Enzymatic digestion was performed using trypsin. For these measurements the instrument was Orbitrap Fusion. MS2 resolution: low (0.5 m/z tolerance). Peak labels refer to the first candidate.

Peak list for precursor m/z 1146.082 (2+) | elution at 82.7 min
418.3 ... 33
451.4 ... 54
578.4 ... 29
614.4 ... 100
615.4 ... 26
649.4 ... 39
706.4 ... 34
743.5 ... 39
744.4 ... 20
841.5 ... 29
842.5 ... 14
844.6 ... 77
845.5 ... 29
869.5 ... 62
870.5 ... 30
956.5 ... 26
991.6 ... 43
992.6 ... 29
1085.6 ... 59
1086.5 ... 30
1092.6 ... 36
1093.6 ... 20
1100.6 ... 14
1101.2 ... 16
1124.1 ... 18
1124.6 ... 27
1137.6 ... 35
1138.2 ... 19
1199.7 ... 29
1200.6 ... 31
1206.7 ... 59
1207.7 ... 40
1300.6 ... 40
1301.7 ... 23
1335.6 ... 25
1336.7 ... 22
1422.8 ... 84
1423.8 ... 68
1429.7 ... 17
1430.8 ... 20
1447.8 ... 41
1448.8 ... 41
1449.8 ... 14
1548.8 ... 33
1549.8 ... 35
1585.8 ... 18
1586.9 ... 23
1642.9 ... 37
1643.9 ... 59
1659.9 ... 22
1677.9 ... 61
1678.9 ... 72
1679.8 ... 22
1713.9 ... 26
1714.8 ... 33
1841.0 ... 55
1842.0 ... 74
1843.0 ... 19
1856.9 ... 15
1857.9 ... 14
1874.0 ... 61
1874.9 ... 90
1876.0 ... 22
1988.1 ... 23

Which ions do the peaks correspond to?
451.4 (y1 +K[TMTpro]), 614.4 (y2 +Y), 743.5 (y3 +E), 844.6 (y4 +T), 991.6 (y5 +F), 1092.6 (y6 +T), 1206.7 (y7 +N), 1335.6 (y8 +E), 1422.8 (y9 +S), 1585.8 (y10 +Y), 1642.9 (y11 +G), 1713.9 (y12 +A), 1874.0 (y13 +C[Carbamidomethyl]), 418.3 (b1 +[TMTpro]-L), 578.4 (b2 +C[Carbamidomethyl]), 649.4 (b3 +A), 706.4 (b4 +G), 869.5 (b5 +Y), 956.5 (b6 +S), 1085.6 (b7 +E), 1199.7 (b8 +N), 1300.6 (b9 +T), 1447.8 (b10 +F), 1548.8 (b11 +T), 1677.9 (b12 +E), 1841.0 (b13 +Y), 1856.9 (y13-NH3), 1429.7 (b10-H2O), 1659.9 (b12-H2O), 841.5 (a5), 615.4 (y2 isotope), 744.4 (y3 isotope), 845.5 (y4 isotope), 870.5 (b5 isotope), 992.6 (y5 isotope), 1086.5 (b7 isotope), 1093.6 (y6 isotope), 1207.7 (y7 isotope), 1301.7 (b9 isotope), 1336.7 (y8 isotope), 1423.8 (y9 isotope), 1448.8 (b10 isotope), 1549.8 (b11 isotope), 1678.9 (b12 isotope), 1714.8 (y12 isotope), 1842.0 (b13 isotope), 1857.9 (y13-NH3 isotope)

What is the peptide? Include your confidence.
#1 [TMTpro]-LC[Carbamidomethyl]AGYSENTFTEYK[TMTpro]	confident, 99%

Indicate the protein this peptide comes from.
Vitamin D-binding protein (GC, F6WR51), residues 422 to 435.